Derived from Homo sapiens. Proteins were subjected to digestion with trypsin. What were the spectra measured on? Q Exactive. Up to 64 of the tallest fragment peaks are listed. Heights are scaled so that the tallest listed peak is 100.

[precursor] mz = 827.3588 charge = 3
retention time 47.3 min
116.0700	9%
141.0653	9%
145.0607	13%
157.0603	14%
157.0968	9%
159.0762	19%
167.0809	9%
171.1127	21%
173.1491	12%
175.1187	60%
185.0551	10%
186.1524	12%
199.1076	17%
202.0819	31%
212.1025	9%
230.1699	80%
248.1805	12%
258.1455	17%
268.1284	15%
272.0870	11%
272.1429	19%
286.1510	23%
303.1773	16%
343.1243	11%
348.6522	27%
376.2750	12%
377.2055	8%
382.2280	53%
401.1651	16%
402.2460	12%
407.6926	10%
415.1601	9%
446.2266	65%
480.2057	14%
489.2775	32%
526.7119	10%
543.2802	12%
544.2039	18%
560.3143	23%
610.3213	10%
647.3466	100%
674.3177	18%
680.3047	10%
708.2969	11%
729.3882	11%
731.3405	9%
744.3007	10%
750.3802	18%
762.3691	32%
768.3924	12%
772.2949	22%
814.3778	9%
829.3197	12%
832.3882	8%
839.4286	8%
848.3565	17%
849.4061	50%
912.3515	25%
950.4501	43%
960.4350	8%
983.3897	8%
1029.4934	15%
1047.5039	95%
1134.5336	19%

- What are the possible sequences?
  (+229.16)-M(+15.99)S(+79.97)PMGTASGSNSPTSDSASVQR
ID confidence: 99%

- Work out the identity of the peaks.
  141.0653 [internal GT-H2O], 145.0607 [internal SG], 159.0762 [internal GT], 171.1127 [internal PT-CO], 175.1187 [y1], 199.1076 [internal PT], 202.0819 [internal SN], 230.1699 [whole tag], 258.1455 [internal ASV], 286.1510 [y2-NH3], 303.1773 [y2], 377.2055 [b1], 401.1651 [internal PTSD], 402.2460 [y3], 446.2266 [b2-H3PO4], 480.2057 [b2-CH4SO], 489.2775 [y4], 543.2802 [b3-H3PO4], 544.2039 [b2], 560.3143 [y5], 647.3466 [y6], 674.3177 [b4-H3PO4], 708.2969 [b4-CH4SO], 731.3405 [b5-H3PO4], 744.3007 [a4], 762.3691 [y7], 772.2949 [b4], 829.3197 [b5], 832.3882 [b6-H3PO4], 849.4061 [y8], 912.3515 [b6-H2O], 950.4501 [y9], 983.3897 [b7-H2O], 1029.4934 [y10-H2O], 1047.5039 [y10], 1134.5336 [y11]

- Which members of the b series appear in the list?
  b1, b2, b4 and b5.

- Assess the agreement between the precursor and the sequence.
  Error -0.5 ppm vs. calculated m/z 827.3593.

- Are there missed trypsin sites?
  No site was missed.

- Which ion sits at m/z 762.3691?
  The peak at m/z 762.3691 is y7: the last 7 residues (DSASVQR), charge 1+.